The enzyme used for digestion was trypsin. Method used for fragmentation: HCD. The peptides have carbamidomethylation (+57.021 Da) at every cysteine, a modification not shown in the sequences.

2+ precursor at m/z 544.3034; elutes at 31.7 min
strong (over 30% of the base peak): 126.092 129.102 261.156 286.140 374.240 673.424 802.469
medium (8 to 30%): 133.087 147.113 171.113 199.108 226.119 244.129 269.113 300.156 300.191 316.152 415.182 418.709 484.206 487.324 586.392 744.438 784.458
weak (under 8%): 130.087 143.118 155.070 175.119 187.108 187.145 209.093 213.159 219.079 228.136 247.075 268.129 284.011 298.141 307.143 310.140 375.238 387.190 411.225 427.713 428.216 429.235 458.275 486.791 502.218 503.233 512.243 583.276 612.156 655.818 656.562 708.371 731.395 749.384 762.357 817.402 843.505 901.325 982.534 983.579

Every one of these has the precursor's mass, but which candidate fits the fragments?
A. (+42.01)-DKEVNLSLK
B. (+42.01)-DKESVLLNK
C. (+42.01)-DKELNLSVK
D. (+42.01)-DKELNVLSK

B = (+42.01)-DKESVLLNK. Matched b and y ion counts: 5 for A, 10 for B, 5 for C and 5 for D.

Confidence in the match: 85%
Other possibilities: DK(+42.01)ESVLLNK, 10%
Fragment matches under the best match: y1 (147.113) | y2 (261.156) | y3 (374.240) | y4 (487.324) | y5 (586.392) | y6 (673.424) | y7 (802.469) | b2 (286.140) | b3 (415.182) | b4 (502.218) | y1-H2O (129.102) | y1-NH3 (130.087) | y2-NH3 (244.129) | y7-H2O (784.458) | b2-H2O (268.129) | b2-NH3 (269.113) | b4-H2O (484.206) | b5-H2O (583.276) | a3 (387.190) | SV internal (187.108) | VL internal (213.159) | LN internal (228.136) | ESV-H2O internal (298.141) | SVL internal (300.191) | ESV internal (316.152) | ESVL internal (429.235)